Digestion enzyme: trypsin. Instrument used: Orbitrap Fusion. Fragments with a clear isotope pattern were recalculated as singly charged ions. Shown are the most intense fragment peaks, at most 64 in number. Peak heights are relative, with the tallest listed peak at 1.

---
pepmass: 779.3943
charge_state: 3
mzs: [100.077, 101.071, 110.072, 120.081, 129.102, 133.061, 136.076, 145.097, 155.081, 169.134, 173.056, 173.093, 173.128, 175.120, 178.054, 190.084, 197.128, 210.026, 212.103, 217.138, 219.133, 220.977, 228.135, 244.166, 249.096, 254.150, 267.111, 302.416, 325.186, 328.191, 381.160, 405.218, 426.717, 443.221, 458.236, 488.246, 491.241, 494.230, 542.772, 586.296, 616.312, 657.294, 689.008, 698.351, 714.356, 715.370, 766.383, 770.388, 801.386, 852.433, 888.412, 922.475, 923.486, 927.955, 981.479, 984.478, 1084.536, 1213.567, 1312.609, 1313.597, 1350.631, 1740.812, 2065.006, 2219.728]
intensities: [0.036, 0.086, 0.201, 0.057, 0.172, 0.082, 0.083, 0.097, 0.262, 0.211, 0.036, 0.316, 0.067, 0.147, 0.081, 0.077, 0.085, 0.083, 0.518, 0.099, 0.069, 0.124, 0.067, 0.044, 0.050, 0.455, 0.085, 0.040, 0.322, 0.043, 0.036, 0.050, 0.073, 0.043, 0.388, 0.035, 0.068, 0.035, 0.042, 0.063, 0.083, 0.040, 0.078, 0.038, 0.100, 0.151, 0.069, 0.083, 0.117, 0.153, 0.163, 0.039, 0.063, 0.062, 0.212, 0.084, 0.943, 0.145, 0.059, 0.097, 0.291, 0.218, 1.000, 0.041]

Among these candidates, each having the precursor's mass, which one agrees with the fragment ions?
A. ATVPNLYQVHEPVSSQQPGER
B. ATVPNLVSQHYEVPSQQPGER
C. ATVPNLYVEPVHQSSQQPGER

A: ATVPNLYQVHEPVSSQQPGER. Tally of matched b and y ions: 14 for A, 9 for B and 10 for C.

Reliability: confident, 99%
Fragment matches: 101.071 = Q immonium | 110.072 = H immonium | 136.076 = Y immonium | 145.097 = a2 | 155.081 = b2-H2O | 169.134 = internal VP-CO | 173.093 = b2 | 175.120 = y1 | 197.128 = internal VP | 212.103 = internal PN | 228.135 = internal NL | 244.166 = a3 | 249.096 = internal HE-H2O | 254.150 = b3-H2O | 267.111 = internal HE | 325.186 = internal PNL | 458.236 = y4 | 488.246 = internal PNLY | 542.772 = y10²⁺ | 586.296 = y5 | 616.312 = internal PNLYQ | 689.008 = y18³⁺ | 714.356 = y6 | 801.386 = y7 | 888.412 = y8 | 984.478 = y17²⁺ | 1084.536 = y10 | 1213.567 = y11 | 1350.631 = y12 | 1740.812 = y15 | 2065.006 = y18